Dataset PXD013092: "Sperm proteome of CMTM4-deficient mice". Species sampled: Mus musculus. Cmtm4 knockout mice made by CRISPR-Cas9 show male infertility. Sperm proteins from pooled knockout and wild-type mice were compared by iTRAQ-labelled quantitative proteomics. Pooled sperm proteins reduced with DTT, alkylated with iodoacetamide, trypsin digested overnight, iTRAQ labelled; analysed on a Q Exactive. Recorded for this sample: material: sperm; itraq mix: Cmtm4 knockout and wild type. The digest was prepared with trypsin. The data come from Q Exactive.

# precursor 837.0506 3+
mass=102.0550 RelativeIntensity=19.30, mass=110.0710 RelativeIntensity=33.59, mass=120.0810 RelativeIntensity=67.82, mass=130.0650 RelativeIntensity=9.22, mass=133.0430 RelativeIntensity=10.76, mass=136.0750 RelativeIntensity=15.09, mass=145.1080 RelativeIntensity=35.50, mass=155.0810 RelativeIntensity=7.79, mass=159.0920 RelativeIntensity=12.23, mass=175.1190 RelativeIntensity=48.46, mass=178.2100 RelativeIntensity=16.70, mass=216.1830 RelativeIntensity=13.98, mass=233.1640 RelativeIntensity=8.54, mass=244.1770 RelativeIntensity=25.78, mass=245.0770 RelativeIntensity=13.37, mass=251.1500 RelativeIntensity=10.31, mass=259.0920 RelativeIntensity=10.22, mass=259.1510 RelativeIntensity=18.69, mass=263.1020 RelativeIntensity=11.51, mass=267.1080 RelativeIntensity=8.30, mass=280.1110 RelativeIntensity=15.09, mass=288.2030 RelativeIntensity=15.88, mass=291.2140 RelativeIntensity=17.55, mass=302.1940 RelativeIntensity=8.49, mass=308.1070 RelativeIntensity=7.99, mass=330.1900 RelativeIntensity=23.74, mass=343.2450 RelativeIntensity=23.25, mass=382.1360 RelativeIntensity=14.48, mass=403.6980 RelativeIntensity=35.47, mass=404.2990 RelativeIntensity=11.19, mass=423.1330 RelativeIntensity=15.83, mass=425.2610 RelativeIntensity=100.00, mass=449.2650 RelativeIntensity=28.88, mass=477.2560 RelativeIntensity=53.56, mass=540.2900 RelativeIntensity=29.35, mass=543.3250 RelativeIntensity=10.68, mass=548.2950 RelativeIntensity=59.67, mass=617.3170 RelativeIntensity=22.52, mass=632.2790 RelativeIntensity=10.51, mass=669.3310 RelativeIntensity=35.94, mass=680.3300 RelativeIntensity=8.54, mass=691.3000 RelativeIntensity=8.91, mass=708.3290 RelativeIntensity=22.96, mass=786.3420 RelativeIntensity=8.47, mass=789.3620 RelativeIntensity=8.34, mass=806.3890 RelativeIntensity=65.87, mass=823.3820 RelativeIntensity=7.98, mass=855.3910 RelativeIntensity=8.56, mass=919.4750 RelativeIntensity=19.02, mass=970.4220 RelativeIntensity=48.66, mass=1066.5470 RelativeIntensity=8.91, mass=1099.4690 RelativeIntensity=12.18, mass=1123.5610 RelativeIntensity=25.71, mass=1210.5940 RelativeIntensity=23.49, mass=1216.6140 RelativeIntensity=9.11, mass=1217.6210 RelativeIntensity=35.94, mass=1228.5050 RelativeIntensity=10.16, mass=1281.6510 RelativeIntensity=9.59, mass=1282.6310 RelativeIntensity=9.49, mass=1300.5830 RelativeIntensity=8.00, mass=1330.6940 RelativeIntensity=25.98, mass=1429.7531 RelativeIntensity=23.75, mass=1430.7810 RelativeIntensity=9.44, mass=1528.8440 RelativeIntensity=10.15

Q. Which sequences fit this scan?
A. [iTRAQ4plex]-NAFAC[Carbamidomethyl]FDEEASGFIHEDHLR (99%)

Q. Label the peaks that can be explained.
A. 102.0550 (imm. E), 110.0710 (imm. H), 120.0810 (imm. F), 133.0430 (imm. C(cam)), 145.1080 (whole tag), 175.1190 (y1), 245.0770 (DE internal), 251.1500 (IH internal), 259.0920 (EE internal), 259.1510 (b1), 263.1020 (FD internal), 267.1080 (HE internal), 280.1110 (C[Carbamidomethyl]F-CO internal), 288.2030 (y2), 302.1940 (a2), 308.1070 (C[Carbamidomethyl]F internal), 330.1900 (b2), 382.1360 (HED internal), 403.6980 (y6^2+), 423.1330 (C[Carbamidomethyl]FD internal), 425.2610 (y3), 449.2650 (a3), 477.2560 (b3), 540.2900 (y4), 548.2950 (b4), 669.3310 (y5), 680.3300 (a5), 691.3000 (b5-NH3), 708.3290 (b5), 789.3620 (y6-NH3), 806.3890 (y6), 855.3910 (b6), 919.4750 (y7), 970.4220 (b7), 1066.5470 (y8), 1099.4690 (b8), 1123.5610 (y9), 1210.5940 (y10), 1228.5050 (b9)

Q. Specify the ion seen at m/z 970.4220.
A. m/z 970.4220, ion b7, the first 7 residues (NAFACFD), charge 1+.

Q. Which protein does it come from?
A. Myosin regulatory light polypeptide 9 (Myl9, Q9CQ19), residues 105 to 124.